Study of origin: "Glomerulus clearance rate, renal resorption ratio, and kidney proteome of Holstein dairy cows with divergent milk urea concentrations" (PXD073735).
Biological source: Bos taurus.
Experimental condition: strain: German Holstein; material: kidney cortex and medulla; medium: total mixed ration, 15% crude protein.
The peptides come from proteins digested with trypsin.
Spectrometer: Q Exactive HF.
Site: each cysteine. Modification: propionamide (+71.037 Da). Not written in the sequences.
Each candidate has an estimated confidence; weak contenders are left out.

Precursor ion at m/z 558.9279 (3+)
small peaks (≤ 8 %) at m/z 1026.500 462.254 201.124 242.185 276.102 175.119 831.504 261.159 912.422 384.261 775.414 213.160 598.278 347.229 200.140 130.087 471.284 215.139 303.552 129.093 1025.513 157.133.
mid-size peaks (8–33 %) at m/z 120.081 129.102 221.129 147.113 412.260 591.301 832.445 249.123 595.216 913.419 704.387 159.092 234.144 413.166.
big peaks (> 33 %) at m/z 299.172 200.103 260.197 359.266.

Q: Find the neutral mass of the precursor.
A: Multiplying (m/z − 1.00728) by 3 gives a neutral mass of 1673.762 Da.

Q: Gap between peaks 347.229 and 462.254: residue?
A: The spacing comes out at 115.025. That corresponds to aspartate (D), residue mass 115.027.

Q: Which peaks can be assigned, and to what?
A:
  147.11 y1 +K
  234.14 y2 +S
  347.23 y3 +I
  462.25 y4 +D
  591.30 y5 +E
  704.39 y6 +I
  775.41 y7 +A
  832.45 y8 +G
  276.10 b2 +TC
  595.22 b5 +GFD
  129.10 y1-H2O
  130.09 y1-NH3
  120.08 imm. F

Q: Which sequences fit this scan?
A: TCGFDFTGAIEDISK
Estimated probability: 99%

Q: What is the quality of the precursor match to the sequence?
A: Theoretical m/z = 558.9275, thus error = +0.7 ppm.